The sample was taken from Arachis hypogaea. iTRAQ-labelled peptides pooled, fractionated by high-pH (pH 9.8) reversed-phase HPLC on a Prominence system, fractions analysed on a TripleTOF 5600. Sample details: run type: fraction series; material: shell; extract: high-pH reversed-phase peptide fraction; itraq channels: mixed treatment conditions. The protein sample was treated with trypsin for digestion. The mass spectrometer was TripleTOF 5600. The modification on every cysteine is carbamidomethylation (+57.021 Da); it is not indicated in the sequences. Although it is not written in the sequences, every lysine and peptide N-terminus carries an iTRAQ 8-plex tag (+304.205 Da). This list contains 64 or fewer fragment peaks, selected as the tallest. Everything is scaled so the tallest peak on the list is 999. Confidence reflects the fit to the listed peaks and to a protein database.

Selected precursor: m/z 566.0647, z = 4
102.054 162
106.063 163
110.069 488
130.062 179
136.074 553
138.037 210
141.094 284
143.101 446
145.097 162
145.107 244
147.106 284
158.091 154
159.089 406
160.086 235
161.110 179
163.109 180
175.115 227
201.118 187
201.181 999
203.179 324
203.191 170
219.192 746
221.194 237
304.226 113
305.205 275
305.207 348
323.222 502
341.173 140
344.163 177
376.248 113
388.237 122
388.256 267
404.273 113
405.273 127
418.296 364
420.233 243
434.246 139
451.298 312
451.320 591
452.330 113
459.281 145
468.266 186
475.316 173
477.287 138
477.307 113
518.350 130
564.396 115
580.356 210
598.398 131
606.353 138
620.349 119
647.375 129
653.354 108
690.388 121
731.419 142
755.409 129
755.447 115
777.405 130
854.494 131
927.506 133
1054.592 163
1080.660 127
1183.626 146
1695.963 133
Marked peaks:
102.05: E immonium
110.07: H immonium
159.09: W immonium
418.30: b1
451.32: y1
580.36: y2
598.40: a3
755.45: b4
854.49: b5
1054.59: b7
1183.63: b8
Best candidate: LHAEVAEEAIAGWEK
P(correct): 99%
Competing matches: nothing close
Modifications: only the fixed ones; Formula: C88[13C]14H161N25[15N]2O30; Calculated mass: 2260.2313 Da; Mass error: -0.7 ppm; Backbone bonds with an ion: 7 of 14; Neutral mass: 2260.230 Da; Order not shown by the fragments: H2-E4, A6-E7, A9-W13